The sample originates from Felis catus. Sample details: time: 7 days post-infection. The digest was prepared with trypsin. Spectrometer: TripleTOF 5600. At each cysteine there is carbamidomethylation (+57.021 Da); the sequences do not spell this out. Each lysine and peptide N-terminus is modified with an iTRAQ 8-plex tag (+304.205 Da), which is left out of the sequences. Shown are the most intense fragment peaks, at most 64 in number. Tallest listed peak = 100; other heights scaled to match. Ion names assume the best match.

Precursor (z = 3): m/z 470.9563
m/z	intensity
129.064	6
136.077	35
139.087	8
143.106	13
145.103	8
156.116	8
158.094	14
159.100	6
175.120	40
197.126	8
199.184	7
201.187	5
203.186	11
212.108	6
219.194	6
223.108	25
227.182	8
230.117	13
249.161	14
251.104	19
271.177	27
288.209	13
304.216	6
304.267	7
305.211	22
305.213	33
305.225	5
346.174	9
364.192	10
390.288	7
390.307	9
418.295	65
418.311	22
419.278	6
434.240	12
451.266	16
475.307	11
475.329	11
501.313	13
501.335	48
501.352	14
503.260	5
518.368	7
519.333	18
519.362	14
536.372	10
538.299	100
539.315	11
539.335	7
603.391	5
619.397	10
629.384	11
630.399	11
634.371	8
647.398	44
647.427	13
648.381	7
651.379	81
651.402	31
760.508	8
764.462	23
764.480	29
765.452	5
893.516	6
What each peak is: 175.120 [y1 +R], 451.266 [y3 +YL], 538.299 [y4 +S], 651.379 [y5 +L], 764.462 [y6 +I], 418.295 [b1 +L], 647.398 [b3 +TQ], 158.094 [y1-NH3], 271.177 [y2-NH3], 434.240 [y3-NH3], 501.335 [b2-H2O], 629.384 [b3-H2O], 390.307 [a1], 619.397 [a3], 136.077 [Y immonium], 305.211 [cleaved tag]
Rank 1: LTQILSYLR (0.99)
Formula: C58[13C]7H111N16[15N]O17
Calculated monoisotopic mass: 1409.8549 Da
Precursor error: -5.5 ppm
Backbone bonds with an ion: 6 of 8
Protein match: IK cytokine (IK, A0ABI8AAY7)
Neutral mass: 1409.847 Da